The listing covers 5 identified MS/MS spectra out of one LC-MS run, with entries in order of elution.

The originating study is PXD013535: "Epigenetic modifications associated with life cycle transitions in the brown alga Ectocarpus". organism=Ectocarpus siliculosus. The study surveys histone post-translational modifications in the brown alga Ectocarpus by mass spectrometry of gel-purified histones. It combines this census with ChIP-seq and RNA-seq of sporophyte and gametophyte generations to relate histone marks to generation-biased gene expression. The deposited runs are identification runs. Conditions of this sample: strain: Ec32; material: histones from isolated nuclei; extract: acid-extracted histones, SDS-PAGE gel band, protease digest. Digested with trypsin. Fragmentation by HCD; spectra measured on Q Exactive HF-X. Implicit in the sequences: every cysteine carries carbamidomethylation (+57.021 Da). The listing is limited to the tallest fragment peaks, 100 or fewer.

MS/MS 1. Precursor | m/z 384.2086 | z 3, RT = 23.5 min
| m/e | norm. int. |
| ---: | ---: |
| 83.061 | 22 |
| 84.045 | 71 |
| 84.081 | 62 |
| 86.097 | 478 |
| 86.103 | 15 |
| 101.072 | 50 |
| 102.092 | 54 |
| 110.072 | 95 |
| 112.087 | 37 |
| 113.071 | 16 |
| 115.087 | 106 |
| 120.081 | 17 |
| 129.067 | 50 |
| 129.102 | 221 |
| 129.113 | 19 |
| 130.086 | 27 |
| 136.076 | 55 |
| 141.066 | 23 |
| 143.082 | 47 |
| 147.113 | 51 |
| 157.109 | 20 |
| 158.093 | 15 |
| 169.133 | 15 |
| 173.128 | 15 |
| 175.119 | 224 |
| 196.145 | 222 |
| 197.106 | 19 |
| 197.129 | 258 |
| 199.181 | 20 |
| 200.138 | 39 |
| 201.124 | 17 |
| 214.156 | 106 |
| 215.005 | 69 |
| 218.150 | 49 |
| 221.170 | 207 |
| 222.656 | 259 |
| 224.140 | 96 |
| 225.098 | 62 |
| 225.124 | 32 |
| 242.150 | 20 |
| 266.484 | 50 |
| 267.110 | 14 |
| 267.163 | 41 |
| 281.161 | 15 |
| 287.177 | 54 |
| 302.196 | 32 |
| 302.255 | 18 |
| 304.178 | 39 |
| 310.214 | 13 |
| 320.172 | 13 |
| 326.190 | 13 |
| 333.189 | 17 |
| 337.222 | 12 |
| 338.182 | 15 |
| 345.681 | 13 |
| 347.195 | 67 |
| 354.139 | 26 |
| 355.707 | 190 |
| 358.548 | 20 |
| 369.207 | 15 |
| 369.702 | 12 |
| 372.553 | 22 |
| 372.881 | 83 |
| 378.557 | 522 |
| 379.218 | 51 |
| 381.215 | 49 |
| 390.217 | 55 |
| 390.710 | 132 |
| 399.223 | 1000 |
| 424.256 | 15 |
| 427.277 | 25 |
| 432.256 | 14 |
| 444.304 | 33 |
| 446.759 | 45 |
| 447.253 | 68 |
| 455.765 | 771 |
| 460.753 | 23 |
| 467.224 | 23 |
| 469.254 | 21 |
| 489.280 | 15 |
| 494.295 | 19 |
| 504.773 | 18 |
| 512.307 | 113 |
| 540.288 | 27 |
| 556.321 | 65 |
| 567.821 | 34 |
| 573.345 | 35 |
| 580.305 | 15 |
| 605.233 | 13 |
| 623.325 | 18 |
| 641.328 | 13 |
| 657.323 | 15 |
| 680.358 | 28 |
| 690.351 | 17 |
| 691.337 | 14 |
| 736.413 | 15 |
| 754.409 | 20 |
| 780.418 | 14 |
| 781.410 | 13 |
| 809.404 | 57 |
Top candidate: AAAKEADLYAK - 90%
Molecular formula: C51H83N13O17
Ions assigned:
- imm E-18, 84.045
- imm K-17, 84.081
- imm L/I, 86.097
- a2, 115.087
- y1-18, 129.102
- y1-17, 130.086
- imm Y, 136.076
- b2, 143.082
- y1, 147.113
- y2-18, 200.138
- y2-17, 201.124
- y2, 218.150
- y3, 381.215
- y8^2, 469.254
- y4, 494.295
- y9^2, 504.773
- y10^2, 540.288
- b7, 657.323
- y6, 680.358
- y7, 809.404

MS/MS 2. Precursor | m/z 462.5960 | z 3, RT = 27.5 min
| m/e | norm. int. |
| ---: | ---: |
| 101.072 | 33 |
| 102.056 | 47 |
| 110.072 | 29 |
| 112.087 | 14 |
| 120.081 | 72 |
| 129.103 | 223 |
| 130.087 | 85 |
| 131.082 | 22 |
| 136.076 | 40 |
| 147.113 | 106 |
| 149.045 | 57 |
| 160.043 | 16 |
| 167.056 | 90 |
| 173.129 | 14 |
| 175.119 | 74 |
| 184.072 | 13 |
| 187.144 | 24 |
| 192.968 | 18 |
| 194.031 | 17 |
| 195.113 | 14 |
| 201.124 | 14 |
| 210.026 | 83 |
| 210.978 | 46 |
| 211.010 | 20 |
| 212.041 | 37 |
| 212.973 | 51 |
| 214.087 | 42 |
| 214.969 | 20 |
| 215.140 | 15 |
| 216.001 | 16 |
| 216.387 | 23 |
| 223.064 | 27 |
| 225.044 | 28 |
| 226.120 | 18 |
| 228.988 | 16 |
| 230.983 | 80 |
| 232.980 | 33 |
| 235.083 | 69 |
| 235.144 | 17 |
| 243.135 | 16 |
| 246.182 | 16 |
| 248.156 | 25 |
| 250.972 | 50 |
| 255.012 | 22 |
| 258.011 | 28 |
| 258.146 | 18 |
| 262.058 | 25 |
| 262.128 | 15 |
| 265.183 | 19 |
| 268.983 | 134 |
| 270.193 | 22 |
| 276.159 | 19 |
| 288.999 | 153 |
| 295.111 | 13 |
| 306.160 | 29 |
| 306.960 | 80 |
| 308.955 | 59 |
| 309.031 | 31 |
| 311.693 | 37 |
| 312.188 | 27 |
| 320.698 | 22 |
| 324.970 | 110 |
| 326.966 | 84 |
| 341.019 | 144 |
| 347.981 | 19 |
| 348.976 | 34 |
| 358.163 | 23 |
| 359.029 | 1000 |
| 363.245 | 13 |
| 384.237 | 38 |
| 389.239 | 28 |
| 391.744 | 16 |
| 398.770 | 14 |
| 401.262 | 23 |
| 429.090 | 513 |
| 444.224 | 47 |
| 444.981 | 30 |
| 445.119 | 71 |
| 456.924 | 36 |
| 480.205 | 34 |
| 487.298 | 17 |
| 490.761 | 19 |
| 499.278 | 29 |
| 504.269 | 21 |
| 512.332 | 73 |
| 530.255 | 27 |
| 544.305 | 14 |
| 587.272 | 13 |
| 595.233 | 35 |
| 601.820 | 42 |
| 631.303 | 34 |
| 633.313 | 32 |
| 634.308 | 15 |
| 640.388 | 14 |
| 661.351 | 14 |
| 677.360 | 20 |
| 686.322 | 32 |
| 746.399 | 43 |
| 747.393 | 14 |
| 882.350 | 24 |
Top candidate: RINKQLEDLEK - 90%
Molecular formula: C59H104N18O20
Ions assigned:
- imm Q, 101.072
- imm E, 102.056
- imm R-17, 112.087
- y1-18, 129.103
- y1-17, 130.087
- y1, 147.113
- b4-17^2, 248.156
- y2-18, 258.146
- b2, 270.193
- y2, 276.159
- b5-18^2, 311.693
- b5-17^2, 312.188
- b5^2, 320.698
- b3, 384.237
- y3, 389.239
- precursor-17^3, 456.924
- b8-17^2, 490.761
- b8^2, 499.278
- y4, 504.269
- b4, 512.332
- y5, 633.313
- b5, 640.388
- y6, 746.399

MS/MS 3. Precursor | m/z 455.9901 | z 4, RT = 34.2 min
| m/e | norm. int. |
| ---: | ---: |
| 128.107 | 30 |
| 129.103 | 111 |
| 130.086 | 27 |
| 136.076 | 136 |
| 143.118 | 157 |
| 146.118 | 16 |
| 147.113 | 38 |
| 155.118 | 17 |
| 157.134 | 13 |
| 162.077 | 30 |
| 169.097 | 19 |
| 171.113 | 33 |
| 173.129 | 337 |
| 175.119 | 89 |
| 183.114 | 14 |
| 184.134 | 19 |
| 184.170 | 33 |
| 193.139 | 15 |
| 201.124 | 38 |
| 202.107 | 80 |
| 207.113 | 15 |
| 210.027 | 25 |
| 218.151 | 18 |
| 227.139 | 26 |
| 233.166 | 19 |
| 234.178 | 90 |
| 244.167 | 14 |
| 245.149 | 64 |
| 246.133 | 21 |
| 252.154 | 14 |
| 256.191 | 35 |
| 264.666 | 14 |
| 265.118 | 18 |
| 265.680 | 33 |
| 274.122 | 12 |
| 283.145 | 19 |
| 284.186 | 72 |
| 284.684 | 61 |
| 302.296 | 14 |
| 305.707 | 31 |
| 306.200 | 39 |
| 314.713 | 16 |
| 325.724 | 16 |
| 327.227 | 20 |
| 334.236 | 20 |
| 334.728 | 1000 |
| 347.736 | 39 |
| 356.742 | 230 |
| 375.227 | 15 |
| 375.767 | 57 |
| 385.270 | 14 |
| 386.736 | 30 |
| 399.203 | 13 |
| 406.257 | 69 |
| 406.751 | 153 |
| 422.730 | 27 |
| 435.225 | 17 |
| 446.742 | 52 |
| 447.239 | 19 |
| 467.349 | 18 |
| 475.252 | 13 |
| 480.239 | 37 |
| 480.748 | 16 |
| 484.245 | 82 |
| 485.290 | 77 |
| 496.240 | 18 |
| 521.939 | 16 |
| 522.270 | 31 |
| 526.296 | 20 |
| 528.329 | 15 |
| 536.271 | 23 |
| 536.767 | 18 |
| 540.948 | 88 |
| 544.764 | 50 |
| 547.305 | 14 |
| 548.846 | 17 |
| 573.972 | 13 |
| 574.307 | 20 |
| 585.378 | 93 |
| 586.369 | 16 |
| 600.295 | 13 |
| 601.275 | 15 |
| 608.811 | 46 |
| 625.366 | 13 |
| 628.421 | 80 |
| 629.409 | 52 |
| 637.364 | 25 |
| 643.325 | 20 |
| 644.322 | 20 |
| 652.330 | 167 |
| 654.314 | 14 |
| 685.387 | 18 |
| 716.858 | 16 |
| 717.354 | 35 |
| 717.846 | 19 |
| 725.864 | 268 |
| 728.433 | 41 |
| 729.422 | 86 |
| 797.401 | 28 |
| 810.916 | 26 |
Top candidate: TVGIFSKEDRFTQHR - 99%
Molecular formula: C80H125N25O24
Ions assigned:
- a2, 173.129
- y1, 175.119
- b2-18, 183.114
- b2, 201.124
- y6^2, 422.730
- y10^3, 435.225
- y7^2, 480.239
- y11^3, 484.245
- y12^3, 521.939
- y13^3, 540.948
- y8^2, 544.764
- y14^3, 573.972
- y14^3+i, 574.307
- y9-17^2, 600.295
- y9^2, 608.811
- y10-18^2, 643.325
- y10^2, 652.330
- y11-18^2, 716.858
- y11-17^2, 717.354
- y11^2, 725.864
- y13^2, 810.916

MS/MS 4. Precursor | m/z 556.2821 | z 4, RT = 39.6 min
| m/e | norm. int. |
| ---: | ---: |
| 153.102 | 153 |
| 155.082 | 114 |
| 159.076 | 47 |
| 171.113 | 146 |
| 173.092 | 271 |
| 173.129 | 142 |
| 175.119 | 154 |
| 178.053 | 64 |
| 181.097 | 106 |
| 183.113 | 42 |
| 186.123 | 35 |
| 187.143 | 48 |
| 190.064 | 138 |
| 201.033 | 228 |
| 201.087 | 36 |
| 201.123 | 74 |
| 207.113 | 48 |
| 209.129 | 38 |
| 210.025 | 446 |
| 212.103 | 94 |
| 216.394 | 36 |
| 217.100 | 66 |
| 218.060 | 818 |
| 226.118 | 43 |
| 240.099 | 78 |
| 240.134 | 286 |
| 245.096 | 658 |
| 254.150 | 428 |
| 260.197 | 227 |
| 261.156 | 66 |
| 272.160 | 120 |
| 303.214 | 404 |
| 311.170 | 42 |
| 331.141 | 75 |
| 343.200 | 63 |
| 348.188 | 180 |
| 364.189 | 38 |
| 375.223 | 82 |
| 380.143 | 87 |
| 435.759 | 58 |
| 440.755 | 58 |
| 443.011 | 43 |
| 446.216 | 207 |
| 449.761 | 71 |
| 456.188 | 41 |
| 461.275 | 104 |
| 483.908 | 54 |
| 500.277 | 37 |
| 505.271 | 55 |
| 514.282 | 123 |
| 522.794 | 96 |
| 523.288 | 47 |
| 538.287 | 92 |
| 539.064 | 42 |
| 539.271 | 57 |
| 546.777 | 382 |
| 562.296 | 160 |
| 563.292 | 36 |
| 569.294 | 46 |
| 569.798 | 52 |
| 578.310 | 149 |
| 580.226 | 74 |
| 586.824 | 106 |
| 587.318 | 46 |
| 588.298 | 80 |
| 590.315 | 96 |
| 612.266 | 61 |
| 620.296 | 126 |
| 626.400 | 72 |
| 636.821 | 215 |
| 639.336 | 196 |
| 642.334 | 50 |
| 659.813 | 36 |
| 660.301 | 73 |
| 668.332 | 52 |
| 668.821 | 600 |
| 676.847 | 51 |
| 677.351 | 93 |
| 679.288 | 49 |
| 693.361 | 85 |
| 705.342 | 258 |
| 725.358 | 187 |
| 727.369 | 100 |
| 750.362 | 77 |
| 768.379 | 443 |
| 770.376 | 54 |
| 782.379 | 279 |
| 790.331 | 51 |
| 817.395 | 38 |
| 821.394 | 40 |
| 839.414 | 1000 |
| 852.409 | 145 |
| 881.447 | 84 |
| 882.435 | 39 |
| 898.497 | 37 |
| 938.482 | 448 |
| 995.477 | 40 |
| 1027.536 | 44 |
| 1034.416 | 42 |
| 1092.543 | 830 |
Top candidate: RINKDGTIEQQSFDEISNK - 90%
Molecular formula: C93H152N28O35
Ions assigned:
- y2, 261.156
- y3, 348.188
- b8-18^2, 440.755
- b8^2, 449.761
- y4, 461.275
- b9-18^2, 505.271
- b9^2, 514.282
- b10-17^2, 569.798
- b10^2, 578.310
- y5, 590.315
- b11^2, 642.334
- b12-18^2, 676.847
- b12-17^2, 677.351
- y6, 705.342
- y7, 852.409
- b8, 898.497
Apparently also in the isolation window: GCLPM[Oxidation]PNVGYGSDKR, 3+, precursor 556.26. Ions: y1 175.119, b2 218.060, y2 303.214, b3 331.141, y5 562.296, y6 725.358, y7 782.379, y8 881.447, y10 1092.543

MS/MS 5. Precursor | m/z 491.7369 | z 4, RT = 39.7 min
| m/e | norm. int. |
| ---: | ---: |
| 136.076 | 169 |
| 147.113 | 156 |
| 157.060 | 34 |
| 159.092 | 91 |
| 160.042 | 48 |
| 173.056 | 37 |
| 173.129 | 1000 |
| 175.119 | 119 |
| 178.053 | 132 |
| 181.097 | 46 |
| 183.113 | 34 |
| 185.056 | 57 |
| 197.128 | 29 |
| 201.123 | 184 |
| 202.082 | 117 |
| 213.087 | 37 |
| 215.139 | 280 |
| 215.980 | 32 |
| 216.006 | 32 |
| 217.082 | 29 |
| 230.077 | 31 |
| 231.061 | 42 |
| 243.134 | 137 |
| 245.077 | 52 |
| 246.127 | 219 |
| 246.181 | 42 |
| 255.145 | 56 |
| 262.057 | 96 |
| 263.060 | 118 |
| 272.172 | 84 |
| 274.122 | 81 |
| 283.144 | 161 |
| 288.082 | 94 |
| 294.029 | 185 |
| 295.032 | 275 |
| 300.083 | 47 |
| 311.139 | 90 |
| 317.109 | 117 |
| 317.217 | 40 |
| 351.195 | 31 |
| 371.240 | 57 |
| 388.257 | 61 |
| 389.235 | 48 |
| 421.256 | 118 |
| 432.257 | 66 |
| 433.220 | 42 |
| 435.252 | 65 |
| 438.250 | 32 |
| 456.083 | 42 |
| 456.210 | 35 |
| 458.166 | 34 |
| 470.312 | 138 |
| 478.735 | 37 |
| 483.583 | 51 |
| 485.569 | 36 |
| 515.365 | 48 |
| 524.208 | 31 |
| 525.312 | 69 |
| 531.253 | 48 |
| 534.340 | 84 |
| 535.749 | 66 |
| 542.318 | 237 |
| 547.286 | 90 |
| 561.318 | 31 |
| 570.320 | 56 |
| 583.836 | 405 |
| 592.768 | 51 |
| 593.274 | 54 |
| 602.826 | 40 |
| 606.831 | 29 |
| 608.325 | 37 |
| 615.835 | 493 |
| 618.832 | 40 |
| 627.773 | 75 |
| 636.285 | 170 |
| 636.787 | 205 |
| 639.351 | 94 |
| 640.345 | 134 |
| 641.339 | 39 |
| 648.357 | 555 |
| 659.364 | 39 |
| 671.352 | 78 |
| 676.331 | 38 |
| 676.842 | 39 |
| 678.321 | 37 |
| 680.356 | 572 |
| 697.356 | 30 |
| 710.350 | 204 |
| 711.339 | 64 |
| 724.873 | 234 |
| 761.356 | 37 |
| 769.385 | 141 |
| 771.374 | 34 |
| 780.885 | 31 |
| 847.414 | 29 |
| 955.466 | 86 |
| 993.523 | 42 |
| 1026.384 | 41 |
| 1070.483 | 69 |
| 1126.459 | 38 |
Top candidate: VGDDEPDDKTDDKIFVR - 90%
Molecular formula: C83H130N22O33
Ions assigned:
- y1, 175.119
- y6^2, 389.235
- y3, 421.256
- y12^3, 483.583
- y4, 534.340
- y9^2, 561.318
- y10^2, 618.832
- y12^2, 724.873
- y13-17^2, 780.885